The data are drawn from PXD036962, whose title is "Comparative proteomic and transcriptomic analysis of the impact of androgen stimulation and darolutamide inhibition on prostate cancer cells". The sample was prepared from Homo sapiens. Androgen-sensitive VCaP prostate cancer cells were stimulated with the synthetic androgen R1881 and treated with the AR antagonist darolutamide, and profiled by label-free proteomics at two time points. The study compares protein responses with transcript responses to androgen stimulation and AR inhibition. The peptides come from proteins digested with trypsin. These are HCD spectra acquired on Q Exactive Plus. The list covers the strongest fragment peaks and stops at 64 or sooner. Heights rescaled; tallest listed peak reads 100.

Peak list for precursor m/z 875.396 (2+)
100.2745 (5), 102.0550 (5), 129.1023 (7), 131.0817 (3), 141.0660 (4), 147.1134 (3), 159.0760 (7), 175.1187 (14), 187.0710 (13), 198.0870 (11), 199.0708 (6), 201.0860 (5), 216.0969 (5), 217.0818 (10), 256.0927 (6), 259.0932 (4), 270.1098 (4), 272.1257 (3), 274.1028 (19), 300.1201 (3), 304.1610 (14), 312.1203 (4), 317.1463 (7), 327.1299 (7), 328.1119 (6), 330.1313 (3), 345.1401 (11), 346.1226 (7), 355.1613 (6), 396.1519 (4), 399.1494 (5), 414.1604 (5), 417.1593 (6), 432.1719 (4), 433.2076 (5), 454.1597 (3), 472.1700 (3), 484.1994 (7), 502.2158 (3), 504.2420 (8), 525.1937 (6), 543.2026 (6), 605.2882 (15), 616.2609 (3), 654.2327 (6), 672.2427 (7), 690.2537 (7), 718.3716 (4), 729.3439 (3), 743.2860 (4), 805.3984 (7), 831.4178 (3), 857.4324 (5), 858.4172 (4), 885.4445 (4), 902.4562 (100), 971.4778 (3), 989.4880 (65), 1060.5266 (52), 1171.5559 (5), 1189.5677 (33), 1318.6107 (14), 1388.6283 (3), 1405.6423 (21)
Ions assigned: y1 175.12; y2 304.16; y3 433.21; y4 504.24; y5 605.29; y6 718.37; y7 805.40; y8 902.46; y9 989.49; y10 1060.53; y11 1189.57; y12 1318.61; y13 1405.64; b2 159.08; b3 216.10; b4 345.14; b5 432.17; b7 690.25; y9-H2O 971.48; y11-H2O 1171.56; b2-H2O 141.07; b3-H2O 198.09; b4-H2O 327.13; b5-H2O 414.16; b6-H2O 543.20; b7-H2O 672.24; b8-H2O 743.29; a2 131.08; a4 317.15; internal GE 187.07; internal ES-H2O 199.07; internal EA 201.09; internal ES 217.08; internal SGE-H2O 256.09; internal EE 259.09; internal SPS 272.13; internal SGE 274.10; internal EEA-H2O 312.12; internal ESE-H2O 328.11; internal EEA 330.13; internal ESE 346.12; internal SEEA 417.16; imm E 102.06
Interpretation: ASGESEEASPSLTAEER
Confidence in the match: high, 99%
Mods: none | Formula: C69H112N20O33 | Calculated monoisotopic mass: 1748.7701 Da | Matched intensity: 86% | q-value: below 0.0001 | Measured neutral mass: 1748.777 Da | Residues whose order the peaks leave open: A1-S2